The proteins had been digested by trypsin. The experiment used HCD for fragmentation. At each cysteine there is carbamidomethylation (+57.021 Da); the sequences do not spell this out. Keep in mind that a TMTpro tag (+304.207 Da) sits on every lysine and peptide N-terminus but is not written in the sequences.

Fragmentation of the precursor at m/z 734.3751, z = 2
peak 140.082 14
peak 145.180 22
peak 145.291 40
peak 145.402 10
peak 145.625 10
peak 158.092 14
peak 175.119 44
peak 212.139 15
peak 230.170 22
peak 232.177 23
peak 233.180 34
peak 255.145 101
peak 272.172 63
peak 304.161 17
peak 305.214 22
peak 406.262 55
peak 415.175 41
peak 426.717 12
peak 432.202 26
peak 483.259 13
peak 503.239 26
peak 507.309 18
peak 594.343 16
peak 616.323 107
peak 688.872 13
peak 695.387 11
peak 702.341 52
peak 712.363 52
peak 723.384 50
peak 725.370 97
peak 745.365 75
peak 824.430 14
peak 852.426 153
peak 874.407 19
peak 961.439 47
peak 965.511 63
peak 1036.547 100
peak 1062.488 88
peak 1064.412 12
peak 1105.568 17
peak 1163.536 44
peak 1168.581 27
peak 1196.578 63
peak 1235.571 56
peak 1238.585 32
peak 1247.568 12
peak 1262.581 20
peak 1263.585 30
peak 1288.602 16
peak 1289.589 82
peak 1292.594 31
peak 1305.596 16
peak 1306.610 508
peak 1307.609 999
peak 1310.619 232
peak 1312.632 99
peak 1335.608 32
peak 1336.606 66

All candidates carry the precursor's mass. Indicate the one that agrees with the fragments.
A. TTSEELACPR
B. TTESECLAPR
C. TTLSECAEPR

A, which is TTSEELACPR.

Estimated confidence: 0.99
Interpreted peaks: y1 = 175.119 | y2 = 272.172 | y3 = 432.202 | y4 = 503.239 | y5 = 616.323 | y6 = 745.365 | y7 = 874.407 | y8 = 961.439 | y9 = 1062.488 | b1 = 406.262 | b2 = 507.309 | b3 = 594.343 | b4 = 723.384 | b5 = 852.426 | b6 = 965.511 | b7 = 1036.547 | b8 = 1196.578 | y1-NH3 = 158.092 | y2-NH3 = 255.145 | y3-NH3 = 415.175 | a4 = 695.387 | a5 = 824.430 | a8 = 1168.581 | prec-H2O++ = 725.370 | cleaved tag = 305.214